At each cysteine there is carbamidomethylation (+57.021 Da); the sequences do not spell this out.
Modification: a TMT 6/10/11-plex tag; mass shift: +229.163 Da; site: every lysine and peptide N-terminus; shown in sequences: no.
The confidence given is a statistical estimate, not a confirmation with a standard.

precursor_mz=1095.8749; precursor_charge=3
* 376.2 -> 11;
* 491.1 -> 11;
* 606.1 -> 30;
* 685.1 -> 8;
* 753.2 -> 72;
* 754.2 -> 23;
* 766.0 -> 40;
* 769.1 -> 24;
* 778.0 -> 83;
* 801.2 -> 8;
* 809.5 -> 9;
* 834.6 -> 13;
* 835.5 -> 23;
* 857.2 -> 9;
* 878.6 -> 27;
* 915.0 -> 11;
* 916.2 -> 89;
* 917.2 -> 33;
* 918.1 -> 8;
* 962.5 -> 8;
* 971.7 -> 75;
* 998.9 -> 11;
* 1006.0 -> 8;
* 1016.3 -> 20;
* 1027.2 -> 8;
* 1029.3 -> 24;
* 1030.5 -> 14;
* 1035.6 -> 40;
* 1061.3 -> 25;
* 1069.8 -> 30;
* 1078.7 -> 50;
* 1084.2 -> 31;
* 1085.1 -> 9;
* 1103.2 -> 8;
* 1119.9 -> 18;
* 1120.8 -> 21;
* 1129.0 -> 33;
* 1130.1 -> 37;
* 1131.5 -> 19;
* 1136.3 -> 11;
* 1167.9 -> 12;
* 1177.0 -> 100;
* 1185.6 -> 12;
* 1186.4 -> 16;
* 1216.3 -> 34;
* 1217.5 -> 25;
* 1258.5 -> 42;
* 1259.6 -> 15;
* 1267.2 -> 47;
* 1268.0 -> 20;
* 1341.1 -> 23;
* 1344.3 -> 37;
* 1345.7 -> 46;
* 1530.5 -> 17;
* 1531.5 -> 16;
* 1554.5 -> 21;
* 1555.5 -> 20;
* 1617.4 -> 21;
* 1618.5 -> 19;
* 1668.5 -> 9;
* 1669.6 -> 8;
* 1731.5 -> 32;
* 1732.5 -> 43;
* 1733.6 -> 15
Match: VDQNDNTSLQWSNPAQQTLYFDDK (confidence 0.99)
PTMs: only the fixed ones | Molecular formula: C138[13C]8H219N35[15N]2O49 | Monoisotopic mass: 3284.5991 Da | Precursor mass error: +1.1 ppm | Explained intensity: 63% | Protein match: Cell adhesion molecule 2 (Cadm2, Q8BLQ9) | Species: Mus musculus | Order not shown by the fragments: V1-D5, P14-Q16
Annotation: y1 376.2, y2 491.1, y3 606.1, y4 753.2, y4 isotope 754.2, b5 801.2, b12 2+ 809.5, y12 2+ 834.6, b13-H2O 2+ 857.2, y13 2+ 878.6, b14 2+ or b6 915.0, y5 916.2, y5 isotope 917.2, y14 2+ 971.7, b7 1016.3, y15-NH3 2+ 1027.2, y6 1029.3, y6 isotope 1030.5, y15 2+ 1035.6, b17 2+ 1078.7, b8 1103.2, b18-H2O 2+ 1119.9, b18 2+ 1129.0, y7 1130.1, b19 2+ 1185.6, y18 2+ 1186.4, b9 1216.3, b9 isotope 1217.5, y8 1258.5, y8 isotope 1259.6, b20 2+ 1267.2, b10 1344.3, b11 1530.5, b11 isotope 1531.5, y11 1554.5, y11 isotope 1555.5, b12 1617.4, b12 isotope 1618.5, y12 1668.5, y12 isotope 1669.6, b13 1731.5

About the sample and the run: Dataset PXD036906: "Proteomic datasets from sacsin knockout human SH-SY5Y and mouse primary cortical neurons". The analysed material came from Mus musculus. Digest: trypsin. These are CID spectra. Fragments were measured at unit resolution, so match them within 0.5 m/z.